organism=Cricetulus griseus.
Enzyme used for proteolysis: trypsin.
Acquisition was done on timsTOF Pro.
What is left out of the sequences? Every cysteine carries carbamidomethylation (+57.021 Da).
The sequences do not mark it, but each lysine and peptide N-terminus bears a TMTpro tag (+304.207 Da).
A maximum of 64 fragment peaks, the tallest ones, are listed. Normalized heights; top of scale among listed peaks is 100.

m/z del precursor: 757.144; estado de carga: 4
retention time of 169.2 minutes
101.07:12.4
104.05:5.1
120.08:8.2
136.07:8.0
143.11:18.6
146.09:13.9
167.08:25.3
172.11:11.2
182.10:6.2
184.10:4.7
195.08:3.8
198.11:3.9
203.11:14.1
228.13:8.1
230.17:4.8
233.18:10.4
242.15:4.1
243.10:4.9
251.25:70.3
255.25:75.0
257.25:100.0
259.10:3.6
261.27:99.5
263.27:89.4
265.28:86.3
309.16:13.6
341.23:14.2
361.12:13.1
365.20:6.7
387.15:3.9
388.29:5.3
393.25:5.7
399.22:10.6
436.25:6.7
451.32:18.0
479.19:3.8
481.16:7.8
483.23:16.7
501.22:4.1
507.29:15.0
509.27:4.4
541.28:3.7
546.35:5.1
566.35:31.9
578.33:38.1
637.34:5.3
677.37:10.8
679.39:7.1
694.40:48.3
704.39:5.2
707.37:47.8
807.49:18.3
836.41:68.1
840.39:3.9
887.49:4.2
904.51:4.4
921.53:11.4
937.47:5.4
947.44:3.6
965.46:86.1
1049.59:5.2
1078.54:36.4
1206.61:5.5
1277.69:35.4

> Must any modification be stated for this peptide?
No modification to report.

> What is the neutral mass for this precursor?
Computed: 3024.547 Da. Method: (m/z − 1.00728) × 4.

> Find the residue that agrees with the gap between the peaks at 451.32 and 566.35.
A residue mass of 115.03, that of aspartate (D), matches the observed gap of 115.03.

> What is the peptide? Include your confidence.
MAAEEELQAVVQQMNQNLQDK, 0.99

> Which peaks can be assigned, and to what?
y1+ +K = 451.32, y2+ +D = 566.35, y3+ +Q = 694.40, y4+ +L = 807.49, y5+ +N = 921.53, y6+ +Q = 1049.59, b1+ +M = 436.25, b2+ +A = 507.29, b3+ +A = 578.33, b4+ +E = 707.37, b5+ +E = 836.41, b6+ +E = 965.46, b7+ +L = 1078.54, b8+ +Q = 1206.61, y3-NH3+ = 677.37, y5-NH3+ = 904.51, b6-H2O+ = 947.44, Imm-M = 104.05